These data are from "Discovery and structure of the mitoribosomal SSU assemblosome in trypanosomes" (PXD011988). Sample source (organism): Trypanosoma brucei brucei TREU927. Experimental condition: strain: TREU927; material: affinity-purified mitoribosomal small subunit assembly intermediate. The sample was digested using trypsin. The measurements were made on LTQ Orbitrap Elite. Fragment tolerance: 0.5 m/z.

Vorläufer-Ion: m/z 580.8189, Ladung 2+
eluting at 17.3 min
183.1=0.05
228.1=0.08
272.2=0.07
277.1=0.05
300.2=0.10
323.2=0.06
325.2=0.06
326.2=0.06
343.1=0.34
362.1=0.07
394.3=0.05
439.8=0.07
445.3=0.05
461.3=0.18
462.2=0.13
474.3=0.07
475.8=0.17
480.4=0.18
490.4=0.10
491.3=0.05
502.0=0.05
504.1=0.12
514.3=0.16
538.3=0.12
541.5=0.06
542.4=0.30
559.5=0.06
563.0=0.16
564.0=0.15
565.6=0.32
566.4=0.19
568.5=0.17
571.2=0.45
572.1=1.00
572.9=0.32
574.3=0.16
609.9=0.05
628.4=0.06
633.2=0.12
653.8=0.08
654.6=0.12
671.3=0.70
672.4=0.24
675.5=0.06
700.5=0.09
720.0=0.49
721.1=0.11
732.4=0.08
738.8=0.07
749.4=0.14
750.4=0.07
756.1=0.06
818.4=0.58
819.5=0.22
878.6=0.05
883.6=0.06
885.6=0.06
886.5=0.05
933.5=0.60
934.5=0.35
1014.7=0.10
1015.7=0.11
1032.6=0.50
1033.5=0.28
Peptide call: KVDFPIGGAEK
Match confidence: 99%
PTMs: none | Chemical formula: C53H85N13O16 | Calculated mass: 1159.6237 Da | Explained intensity: 51% | Protein match: Uncharacterized protein (Tb04.2L9.1360, Q581Q0) | Order not fixed by the main ion series: G7-A9
Annotated peaks: [(572.1, "p-H2O^2+"), (671.3, "y7"), (933.5, "y9"), (818.4, "y8"), (1032.6, "y10"), (934.5, "y9 M+1"), (343.1, "b3"), (1033.5, "y10 M+1"), (672.4, "y7 M+1"), (819.5, "y8 M+1"), (461.3, "y5"), (574.3, "y6"), (1014.7, "b10"), (490.4, "b4"), (700.5, "b6"), (228.1, "b2"), (326.2, "b3-NH3"), (325.2, "b3-H2O"), (885.6, "b9")]